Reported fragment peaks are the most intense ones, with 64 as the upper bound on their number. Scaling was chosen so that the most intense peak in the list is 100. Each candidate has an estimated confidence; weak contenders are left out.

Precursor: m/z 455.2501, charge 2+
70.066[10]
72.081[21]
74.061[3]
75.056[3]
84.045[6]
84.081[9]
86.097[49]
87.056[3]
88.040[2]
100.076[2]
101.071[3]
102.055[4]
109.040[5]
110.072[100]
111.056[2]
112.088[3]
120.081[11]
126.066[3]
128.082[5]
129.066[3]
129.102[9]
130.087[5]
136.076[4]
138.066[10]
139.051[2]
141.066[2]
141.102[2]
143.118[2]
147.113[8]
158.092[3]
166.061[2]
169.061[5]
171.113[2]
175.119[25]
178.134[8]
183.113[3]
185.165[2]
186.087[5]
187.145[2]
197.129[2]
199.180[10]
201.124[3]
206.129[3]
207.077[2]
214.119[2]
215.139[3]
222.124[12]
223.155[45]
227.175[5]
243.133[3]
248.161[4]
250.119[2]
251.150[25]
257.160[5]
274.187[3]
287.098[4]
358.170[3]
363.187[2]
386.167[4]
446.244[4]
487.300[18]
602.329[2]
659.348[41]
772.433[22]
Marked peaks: 175.119 y1 | 274.187 y2 | 487.300 y4 | 602.329 y5 | 659.348 y6 | 772.433 y7 | 251.150 b2 | 158.092 y1-NH3 | 257.160 y2-NH3 | 223.155 a2 | 446.244 p-H2O(2+) | 143.118 int LG-CO | 171.113 int LG | 214.119 int NV | 287.098 int GDN | 386.167 int GDNV | 72.081 imm V | 86.097 imm L/I | 87.056 imm N | 88.040 imm D | 110.072 imm H | 112.088 imm R-NH3
Peptide matches:
1. HLGDNVVR (confidence 0.99)
Mods: none | Backbone bonds with an ion: 6 of 7 | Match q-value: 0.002 | Protein: ATP synthase subunit beta, mitochondrial (atp-2, P46561) | Location: 111-118 | Organism: Caenorhabditis elegans | Precursor neutral mass: 908.486 Da

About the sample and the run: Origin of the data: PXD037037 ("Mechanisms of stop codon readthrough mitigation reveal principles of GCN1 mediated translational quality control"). The study covers Caenorhabditis elegans and Homo sapiens. Protein digestion was performed with trypsin. For these measurements the instrument was Q Exactive HF and fragmentation was done by HCD.